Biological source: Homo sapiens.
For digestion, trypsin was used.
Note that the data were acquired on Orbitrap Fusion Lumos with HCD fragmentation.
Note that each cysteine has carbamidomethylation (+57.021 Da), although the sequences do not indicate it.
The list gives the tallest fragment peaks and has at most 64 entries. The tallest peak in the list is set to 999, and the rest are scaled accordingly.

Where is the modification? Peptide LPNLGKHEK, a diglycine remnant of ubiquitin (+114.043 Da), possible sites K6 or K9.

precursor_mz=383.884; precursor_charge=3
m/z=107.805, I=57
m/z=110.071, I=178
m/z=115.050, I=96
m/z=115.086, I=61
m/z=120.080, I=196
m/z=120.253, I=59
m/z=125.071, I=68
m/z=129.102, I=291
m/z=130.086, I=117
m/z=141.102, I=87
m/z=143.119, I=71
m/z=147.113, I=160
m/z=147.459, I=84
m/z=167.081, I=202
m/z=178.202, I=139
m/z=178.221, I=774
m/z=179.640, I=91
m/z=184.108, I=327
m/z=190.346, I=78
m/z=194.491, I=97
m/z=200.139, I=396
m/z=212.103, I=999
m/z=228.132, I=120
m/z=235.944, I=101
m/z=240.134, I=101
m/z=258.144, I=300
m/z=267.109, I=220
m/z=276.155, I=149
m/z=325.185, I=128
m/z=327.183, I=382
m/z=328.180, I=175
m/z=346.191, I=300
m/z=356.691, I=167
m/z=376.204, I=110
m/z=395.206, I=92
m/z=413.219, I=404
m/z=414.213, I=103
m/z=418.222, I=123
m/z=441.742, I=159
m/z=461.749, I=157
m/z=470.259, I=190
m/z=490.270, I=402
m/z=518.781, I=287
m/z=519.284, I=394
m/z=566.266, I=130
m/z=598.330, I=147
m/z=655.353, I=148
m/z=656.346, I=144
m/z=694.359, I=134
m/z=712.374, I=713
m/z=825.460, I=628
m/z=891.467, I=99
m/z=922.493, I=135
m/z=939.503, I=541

The fragment evidence, y1 at 147.113, y2 at 276.155 and y3 at 413.219, agrees with K6 but not with K9. The site of modification is K6; the peptide is LPNLGK(gg)HEK.

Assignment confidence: confident
Peak identities: [(147.11, "y1"), (276.16, "y2"), (413.22, "y3"), (655.35, "y4"), (328.18, "y4^2"), (712.37, "y5"), (356.69, "y5^2"), (825.46, "y6"), (939.50, "y7"), (470.26, "y7^2"), (518.78, "y8^2"), (346.19, "y8^3"), (325.19, "b3"), (129.10, "y1-18"), (130.09, "y1-17"), (258.14, "y2-18"), (395.21, "y3-18"), (694.36, "y5-18"), (566.27, "int GK(gg)HE"), (110.07, "imm(H)")]